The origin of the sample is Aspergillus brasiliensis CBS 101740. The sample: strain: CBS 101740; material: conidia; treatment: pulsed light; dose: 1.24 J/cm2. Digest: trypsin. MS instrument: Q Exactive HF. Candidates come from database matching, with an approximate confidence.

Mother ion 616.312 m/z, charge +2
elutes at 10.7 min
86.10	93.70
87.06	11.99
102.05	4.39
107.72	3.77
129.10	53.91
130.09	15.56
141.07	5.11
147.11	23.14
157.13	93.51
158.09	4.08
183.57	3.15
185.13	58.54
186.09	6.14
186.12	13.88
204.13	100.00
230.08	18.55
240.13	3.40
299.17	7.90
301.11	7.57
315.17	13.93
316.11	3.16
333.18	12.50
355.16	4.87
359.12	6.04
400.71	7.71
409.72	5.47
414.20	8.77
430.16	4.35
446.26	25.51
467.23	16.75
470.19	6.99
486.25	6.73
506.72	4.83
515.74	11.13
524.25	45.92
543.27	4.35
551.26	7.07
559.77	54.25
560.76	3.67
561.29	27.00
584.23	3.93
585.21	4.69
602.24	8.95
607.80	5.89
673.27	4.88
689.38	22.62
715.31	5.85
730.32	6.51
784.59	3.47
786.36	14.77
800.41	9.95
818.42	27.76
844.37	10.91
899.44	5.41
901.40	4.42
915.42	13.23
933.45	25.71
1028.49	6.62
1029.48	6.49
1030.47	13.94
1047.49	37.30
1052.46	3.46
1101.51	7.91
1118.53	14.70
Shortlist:
1. LANDEKDLEGK	0.99
Modified residues: none | Calculated mass: 1230.6092 Da | Bonds covered: 10 of 10 | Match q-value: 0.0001 | Protein: Elongation factor 2 (ASPBRDRAFT_400991, A0A1L9UWY7) | Residues: 296-306 | Measured neutral mass: 1230.609 Da | Order not fixed by the main ion series: none
Marked peaks: {"imm. L/I": 86.10, "imm. N": 87.06, "imm. E": 102.05, "y1-H2O": 129.10, "y1-NH3": 130.09, "y1": 147.11, "a2": 157.13, "AN-CO internal": 158.09, "b2": 185.13, "AN internal": 186.09, "y2-H2O": 186.12, "y2": 204.13, "ND internal": 230.08, "b3": 299.17, "AND internal": 301.11, "y3-H2O": 315.17, "y3": 333.18, "NDE internal": 359.12, "y7-H2O++": 400.71, "y7++": 409.72, "b4": 414.20, "ANDE internal": 430.16, "y4": 446.26, "y8++": 467.23, "EKDL internal": 486.25, "y9-NH3++": 515.74, "y9++": 524.25, "y10-NH3++": 551.26, "y10++": 559.77, "y5": 561.29, "precursor-NH3++": 607.80, "y6": 689.38, "b7": 786.36, "y7-H2O": 800.41, "y7": 818.42, "b8": 899.44, "y8": 933.45, "b9": 1028.49, "y9-H2O": 1029.48, "y9-NH3": 1030.47, "y9": 1047.49, "y10-NH3": 1101.51, "y10": 1118.53}